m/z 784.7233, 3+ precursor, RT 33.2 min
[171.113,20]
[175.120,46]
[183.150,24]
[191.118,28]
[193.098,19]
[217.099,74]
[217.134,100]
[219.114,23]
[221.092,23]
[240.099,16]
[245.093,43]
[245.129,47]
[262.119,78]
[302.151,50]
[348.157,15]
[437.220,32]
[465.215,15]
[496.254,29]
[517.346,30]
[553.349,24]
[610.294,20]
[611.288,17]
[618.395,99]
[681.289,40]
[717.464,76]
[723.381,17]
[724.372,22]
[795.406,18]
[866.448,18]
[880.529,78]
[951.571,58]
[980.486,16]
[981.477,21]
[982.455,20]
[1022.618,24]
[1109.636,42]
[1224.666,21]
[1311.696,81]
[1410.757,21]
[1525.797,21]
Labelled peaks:
517.346  y4
618.395  y5
717.464  y6
880.529  y7
951.571  y8
1109.636  y10
1224.666  y11
1311.696  y12
1410.757  y13
1525.797  y14
262.119  b2
245.093  b2-NH3
193.098  GY-CO internal
217.134  PF-CO internal
221.092  GY internal
245.129  PF internal
302.151  PFG internal
465.215  PFGY internal
681.289  PFGYTD internal
Sequences that fit:
1. FNPFGYTDVSDSAAYVTTLRK (almost certain, 99%)
Precursor mass error: +2.0 ppm
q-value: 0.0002
Taxon: Nitrospira moscoviensis
Apparently also in the isolation window: EQVGWHYVNSGIDAALNGTYR (3+), giving y1 175.120, y4 496.254, y5 610.294, y6 723.381, y9 980.486

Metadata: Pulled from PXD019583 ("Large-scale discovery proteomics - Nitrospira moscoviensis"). Taxonomy: Nitrospira moscoviensis. Recorded for this sample: strain: M-1; genome: NZ_CP011801.1; material: cells; medium: NOB mineral salts medium with nitrite; setting: membrane bioreactor, steady state; extract: membrane protein fraction (DDM solubilised). Digestion of the proteins employed trypsin. Instrument for these spectra: Q Exactive.